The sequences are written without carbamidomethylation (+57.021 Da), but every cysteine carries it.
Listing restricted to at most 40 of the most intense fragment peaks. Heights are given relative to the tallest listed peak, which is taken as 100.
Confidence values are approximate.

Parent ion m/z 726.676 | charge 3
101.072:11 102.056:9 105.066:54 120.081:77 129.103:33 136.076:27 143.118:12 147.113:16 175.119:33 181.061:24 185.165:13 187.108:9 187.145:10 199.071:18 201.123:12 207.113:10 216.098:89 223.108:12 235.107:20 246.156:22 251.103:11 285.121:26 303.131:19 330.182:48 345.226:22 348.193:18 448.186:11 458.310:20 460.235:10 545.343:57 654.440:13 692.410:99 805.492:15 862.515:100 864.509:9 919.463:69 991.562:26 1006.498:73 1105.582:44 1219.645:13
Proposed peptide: SQSYSSTM(+15.99)ANNEGLFSLVAR
Certainty: 0.99
Monoisotopic mass: 2177.0059 Da
Matched intensity: 68%
Cleavages seen: 12 of 19
Observed mass: 2177.006 Da
Identified fragments:
101.072:11(imm Q) 102.056:9(imm E) 105.066:54(?) 120.081:77(imm F) 129.103:33(?) 136.076:27(imm Y) 143.118:12(?) 147.113:16(?) 175.119:33(y_1) 181.061:24(?) 185.165:13(?) 187.108:9(?) 187.145:10(?) 199.071:18(b_2-NH3) 201.123:12(int. SL) 207.113:10(int. FS-CO) 216.098:89(b_2) 223.108:12(int. SY-CO) 235.107:20(int. FS) 246.156:22(y_2) 251.103:11(int. SY) 285.121:26(b_3-H2O) 303.131:19(b_3) 330.182:48(int. LFS-H2O) 345.226:22(y_3) 348.193:18(int. LFS) 448.186:11(b_4-H2O) 458.310:20(y_4) 460.235:10(?) 545.343:57(y_5) 654.440:13(?) 692.410:99(y_6) 805.492:15(y_7) 862.515:100(y_8) 864.509:9(?) 919.463:69(?) 991.562:26(y_9) 1006.498:73(?) 1105.582:44(?) 1219.645:13(y_11)

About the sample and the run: Biological source: Homo sapiens. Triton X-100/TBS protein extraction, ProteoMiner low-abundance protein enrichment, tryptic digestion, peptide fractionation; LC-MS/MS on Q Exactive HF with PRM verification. Sample details: material: liver tissue; method: LC-MS/MS, Q Exactive HF. Which fragmentation method? HCD.